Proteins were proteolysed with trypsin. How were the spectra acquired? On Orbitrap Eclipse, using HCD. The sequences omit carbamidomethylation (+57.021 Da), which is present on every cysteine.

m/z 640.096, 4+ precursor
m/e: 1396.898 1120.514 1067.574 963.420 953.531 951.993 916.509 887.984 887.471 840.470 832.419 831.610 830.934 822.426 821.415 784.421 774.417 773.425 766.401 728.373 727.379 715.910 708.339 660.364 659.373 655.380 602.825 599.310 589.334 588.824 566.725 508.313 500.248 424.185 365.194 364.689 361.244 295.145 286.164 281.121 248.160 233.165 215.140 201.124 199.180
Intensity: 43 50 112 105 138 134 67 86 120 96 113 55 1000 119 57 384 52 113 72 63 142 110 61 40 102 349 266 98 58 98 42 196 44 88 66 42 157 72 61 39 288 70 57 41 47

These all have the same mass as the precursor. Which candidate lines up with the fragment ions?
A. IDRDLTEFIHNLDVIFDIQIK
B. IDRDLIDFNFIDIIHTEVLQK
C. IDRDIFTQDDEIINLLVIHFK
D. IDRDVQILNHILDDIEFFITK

It's D: IDRDVQILNHILDDIEFFITK. b and y ions matched to peaks: 2 for A, 1 for B, 2 for C and 18 for D.

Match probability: 99%
Fragment matches:
248.16: y2
361.24: y3
508.31: y4
655.38: y5
784.42: y6
500.25: b4
599.31: b5
727.38: b6
840.47: b7
953.53: b8
1067.57: b9
602.83: b10++
659.37: b11++
715.91: b12++
773.43: b13++
830.93: b14++
887.47: b15++
951.99: b16++
766.40: y6-H2O
822.43: b14-NH3++
201.12: a2
215.14: int. IT
295.15: int. FF
365.19: int. LNH
424.19: int. EFF